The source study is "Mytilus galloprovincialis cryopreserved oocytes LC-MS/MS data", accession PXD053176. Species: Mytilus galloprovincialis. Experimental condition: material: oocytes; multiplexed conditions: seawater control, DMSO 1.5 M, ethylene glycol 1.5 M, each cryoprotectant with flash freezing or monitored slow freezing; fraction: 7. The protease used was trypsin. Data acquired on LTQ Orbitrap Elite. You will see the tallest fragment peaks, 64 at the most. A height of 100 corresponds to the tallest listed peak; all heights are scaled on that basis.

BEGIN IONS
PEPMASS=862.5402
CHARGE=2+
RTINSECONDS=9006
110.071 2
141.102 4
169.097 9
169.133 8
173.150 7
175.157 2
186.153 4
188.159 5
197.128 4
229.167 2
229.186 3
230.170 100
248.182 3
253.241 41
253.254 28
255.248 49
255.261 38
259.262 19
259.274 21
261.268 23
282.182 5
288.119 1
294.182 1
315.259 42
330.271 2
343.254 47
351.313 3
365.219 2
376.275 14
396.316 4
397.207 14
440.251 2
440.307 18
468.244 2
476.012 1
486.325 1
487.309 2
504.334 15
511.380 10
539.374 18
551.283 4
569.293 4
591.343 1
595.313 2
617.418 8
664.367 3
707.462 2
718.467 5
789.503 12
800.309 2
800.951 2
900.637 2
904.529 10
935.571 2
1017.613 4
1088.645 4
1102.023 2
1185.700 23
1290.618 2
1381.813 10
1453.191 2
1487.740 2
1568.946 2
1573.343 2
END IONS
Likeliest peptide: [TMT6plex]-LPVPALDATLQK[TMT6plex] 0.99
Modifications: a TMT 6/10/11-plex tag on the N-terminus and a TMT 6/10/11-plex tag on K12; Calculated monoisotopic mass: 1723.0650 Da; Precursor error: +0.5 ppm; Bonds covered: 11 of 11; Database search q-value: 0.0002; Protein match: Carnitine O-acetyltransferase (MGAL_10B052664, A0A8B6DJD2); Position in protein: 39-50; Observed mass: 1723.066 Da
Fragment assignments:
| m/z | ion |
|---|---|
| 230.170 | intact tag |
| 282.182 | int PAL |
| 288.119 | int DAT |
| 294.182 | int PVP |
| 315.259 | a1 |
| 343.254 | b1 |
| 365.219 | int PVPA |
| 376.275 | y1 |
| 397.207 | int PALD |
| 440.307 | b2 |
| 468.244 | int PALDA |
| 486.325 | y2-H2O |
| 487.309 | y2-NH3 |
| 504.334 | y2 |
| 511.380 | a3 |
| 539.374 | b3 |
| 569.293 | int PALDAT |
| 617.418 | y3 |
| 707.462 | b5 |
| 718.467 | y4 |
| 789.503 | y5 |
| 904.529 | y6 |
| 935.571 | b7 |
| 1017.613 | y7 |
| 1088.645 | y8 |
| 1185.700 | y9 |
| 1381.813 | y11 |